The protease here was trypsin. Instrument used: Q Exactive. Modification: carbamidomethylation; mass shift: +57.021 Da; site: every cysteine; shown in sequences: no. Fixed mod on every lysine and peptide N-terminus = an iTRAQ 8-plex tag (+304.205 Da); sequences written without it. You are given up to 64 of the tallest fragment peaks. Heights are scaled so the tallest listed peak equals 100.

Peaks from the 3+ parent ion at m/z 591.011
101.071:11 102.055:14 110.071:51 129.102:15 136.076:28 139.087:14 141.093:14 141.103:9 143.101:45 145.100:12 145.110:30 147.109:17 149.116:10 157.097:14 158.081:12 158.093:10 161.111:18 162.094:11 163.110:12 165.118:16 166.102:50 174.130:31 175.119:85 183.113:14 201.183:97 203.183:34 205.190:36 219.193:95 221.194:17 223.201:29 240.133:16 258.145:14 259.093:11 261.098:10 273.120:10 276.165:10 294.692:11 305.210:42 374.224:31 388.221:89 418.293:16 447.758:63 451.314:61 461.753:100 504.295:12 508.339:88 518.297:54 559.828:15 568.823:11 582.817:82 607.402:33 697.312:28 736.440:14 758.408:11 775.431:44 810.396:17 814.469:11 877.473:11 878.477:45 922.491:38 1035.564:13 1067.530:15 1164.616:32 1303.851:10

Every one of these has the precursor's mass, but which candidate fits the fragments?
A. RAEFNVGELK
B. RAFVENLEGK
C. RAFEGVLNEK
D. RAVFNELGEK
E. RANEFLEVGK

(E)
b and y ion matches: 3 for A, 2 for B, 1 for C, 1 for D and 11 for E.

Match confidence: very strong
Peak assignments: b5(2+) = 461.753 | b4(2+) = 388.221 | y2 = 508.339 | b7(2+) = 582.817 | y1 = 451.314 | b6(2+) = 518.297 | b4 = 775.431 | cleaved tag = 305.210 | b5 = 922.491 | y3 = 607.402 | b7 = 1164.616 | immonium E = 102.055 | y4 = 736.440 | b6 = 1035.564 | b4-17 = 758.408